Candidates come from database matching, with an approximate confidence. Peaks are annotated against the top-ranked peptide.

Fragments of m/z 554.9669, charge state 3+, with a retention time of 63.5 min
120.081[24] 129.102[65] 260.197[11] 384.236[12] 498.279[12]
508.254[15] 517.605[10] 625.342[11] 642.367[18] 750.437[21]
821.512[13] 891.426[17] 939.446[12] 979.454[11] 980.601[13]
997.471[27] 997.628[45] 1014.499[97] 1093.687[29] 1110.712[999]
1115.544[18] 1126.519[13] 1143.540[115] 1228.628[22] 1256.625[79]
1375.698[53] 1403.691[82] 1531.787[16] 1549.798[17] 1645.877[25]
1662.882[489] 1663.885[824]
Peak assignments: y2+ (260.197), b5+ (642.367), b8+ (1014.499), b9+ (1143.540), b10+ (1256.625), b11+ (1403.691), b12+ (1531.787), b5-NH3+ (625.342), b8-NH3+ (997.471), b9-NH3+ (1126.519), a9+ (1115.544), a10+ (1228.628), a11+ (1375.698), precursor+ (1662.882), imm F (120.081), precursor+ isotope (1663.885)
Call: RTLRDQEDEIFKL
Reliability: 0.99
Mods: none
Chemical formula: C72H119N21O24
Monoisotopic mass: 1661.8737 Da
Precursor error: +3.1 ppm
Intensity explained: 59%

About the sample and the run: Taxonomy: Homo sapiens. Sample details: run type: fraction series; strain: SK-N-MC expressing HLA-A*02:01; material: cells; health: Ewing sarcoma; treatment: untreated; extract: HLA class I peptides (bb7.2 immunoprecipitation); fraction: 7. No digest: the peptides were measured without adding a protease. Instrument = Orbitrap Fusion.